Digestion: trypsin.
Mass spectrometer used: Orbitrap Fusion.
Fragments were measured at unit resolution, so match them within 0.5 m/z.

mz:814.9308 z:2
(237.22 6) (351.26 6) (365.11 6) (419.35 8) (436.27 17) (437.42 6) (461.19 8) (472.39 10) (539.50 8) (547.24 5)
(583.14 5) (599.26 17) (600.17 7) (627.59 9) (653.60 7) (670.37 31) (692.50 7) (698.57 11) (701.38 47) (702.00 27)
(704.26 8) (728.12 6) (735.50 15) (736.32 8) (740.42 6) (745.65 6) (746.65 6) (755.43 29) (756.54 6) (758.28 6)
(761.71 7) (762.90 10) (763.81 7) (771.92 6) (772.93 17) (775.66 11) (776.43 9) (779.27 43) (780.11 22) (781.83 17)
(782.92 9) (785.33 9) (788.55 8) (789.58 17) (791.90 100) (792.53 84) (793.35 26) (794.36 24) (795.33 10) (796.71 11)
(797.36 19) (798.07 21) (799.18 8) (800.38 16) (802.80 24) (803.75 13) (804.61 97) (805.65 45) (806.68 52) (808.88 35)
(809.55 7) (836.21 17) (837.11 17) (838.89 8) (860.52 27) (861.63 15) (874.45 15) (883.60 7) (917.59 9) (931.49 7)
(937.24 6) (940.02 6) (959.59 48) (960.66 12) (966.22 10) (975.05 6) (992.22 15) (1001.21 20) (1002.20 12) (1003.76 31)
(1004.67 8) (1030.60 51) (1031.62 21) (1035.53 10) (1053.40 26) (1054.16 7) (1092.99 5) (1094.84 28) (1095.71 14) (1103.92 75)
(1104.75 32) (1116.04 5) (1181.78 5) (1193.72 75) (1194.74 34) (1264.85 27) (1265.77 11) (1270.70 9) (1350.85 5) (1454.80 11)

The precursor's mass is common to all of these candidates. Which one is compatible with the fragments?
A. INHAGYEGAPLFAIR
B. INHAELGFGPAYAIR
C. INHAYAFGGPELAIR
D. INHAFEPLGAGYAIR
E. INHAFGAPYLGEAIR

C
Matching the b and y ions to the spectrum gives 10 for A, 10 for B, 19 for C, 12 for D and 11 for E.

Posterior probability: 99%
Explained peaks: 365.11 (b3), 419.35 (b4-NH3), 436.27 (b4), 437.42 (b4 iso1), 472.39 (y4), 599.26 (b5), 600.17 (b5 iso1), 670.37 (b6), 692.50 (y13-H2O++), 698.57 (y6), 701.38 (y13++), 755.43 (y7), 756.54 (y7 iso1), 800.38 (b7-NH3), 874.45 (b8), 931.49 (b9), 959.59 (y9), 960.66 (y9 iso1), 1030.60 (y10), 1031.62 (y10 iso1), 1193.72 (y11), 1194.74 (y11 iso1), 1264.85 (y12), 1265.77 (y12 iso1), 1270.70 (b12), 1454.80 (b14)